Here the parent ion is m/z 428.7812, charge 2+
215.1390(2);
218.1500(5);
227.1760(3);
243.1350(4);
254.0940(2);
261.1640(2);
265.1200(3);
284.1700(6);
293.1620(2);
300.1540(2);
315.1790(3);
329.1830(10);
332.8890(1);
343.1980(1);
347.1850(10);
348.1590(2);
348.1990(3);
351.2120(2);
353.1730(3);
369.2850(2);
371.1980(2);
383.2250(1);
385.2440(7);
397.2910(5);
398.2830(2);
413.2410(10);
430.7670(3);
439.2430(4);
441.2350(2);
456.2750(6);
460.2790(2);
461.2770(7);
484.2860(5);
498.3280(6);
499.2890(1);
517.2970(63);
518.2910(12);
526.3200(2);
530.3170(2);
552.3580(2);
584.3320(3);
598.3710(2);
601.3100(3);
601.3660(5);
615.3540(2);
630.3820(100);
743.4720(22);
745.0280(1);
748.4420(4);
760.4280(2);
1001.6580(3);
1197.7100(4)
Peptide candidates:
1. LILGLEAK	99%
Modifications: none; Molecular formula: C40H73N9O11; Monoisotopic mass: 855.5430 Da; Error: +5.7 ppm; Explained intensity: 61%; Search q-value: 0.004; Order taken from the database: L5-E6, A7-K8
Ions assigned:
215.1390 → internal LE-CO
218.1500 → y2
227.1760 → b2
243.1350 → internal LE
300.1540 → internal GLE
329.1830 → y3-H2O
413.2410 → internal LGLE
460.2790 → y4
499.2890 → y5-H2O
517.2970 → y5
630.3820 → y6
743.4720 → y7

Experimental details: Organism: Flavobacterium johnsoniae. The sample was digested using trypsin. Acquisition was done on timsTOF Pro.